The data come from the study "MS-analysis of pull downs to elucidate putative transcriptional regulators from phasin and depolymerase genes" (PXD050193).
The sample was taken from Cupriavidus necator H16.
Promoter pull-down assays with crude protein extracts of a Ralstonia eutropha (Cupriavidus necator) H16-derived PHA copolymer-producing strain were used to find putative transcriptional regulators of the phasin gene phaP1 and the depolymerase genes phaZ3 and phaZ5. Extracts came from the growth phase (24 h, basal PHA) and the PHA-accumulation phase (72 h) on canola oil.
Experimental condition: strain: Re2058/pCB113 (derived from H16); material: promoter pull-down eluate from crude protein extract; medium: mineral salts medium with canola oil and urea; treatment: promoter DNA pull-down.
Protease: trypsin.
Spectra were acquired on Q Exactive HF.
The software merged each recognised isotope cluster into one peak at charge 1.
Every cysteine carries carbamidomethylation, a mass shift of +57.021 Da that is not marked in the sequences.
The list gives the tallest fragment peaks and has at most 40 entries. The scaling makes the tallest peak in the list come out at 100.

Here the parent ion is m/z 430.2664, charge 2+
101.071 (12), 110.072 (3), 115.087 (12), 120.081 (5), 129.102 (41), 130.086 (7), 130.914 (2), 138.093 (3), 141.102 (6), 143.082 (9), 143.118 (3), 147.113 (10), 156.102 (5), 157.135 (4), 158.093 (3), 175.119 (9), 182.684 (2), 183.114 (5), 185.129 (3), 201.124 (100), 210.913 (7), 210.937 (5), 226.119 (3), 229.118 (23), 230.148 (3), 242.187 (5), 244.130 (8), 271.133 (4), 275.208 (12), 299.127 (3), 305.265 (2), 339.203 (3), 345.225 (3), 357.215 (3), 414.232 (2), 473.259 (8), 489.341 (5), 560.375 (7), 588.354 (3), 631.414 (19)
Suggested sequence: DLAATIKK [high]
Error: +0.9 ppm
Share of listed intensity explained: 73%
Cleavages seen: 5 of 7
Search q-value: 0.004
Observed mass: 858.518 Da
Annotated peaks:
m/z 147.113: y1
m/z 275.208: y2
m/z 489.341: y4
m/z 560.375: y5
m/z 631.414: y6
m/z 229.118: b2
m/z 357.215: b7^2
m/z 129.102: y1-H2O
m/z 130.086: y1-NH3
m/z 201.124: a2
m/z 115.087: int. AA-CO
m/z 143.082: int. AA
m/z 157.135: int. LA-CO
m/z 185.129: int. LA
m/z 226.119: int. AAT-H2O
m/z 242.187: int. IK
m/z 244.130: int. AAT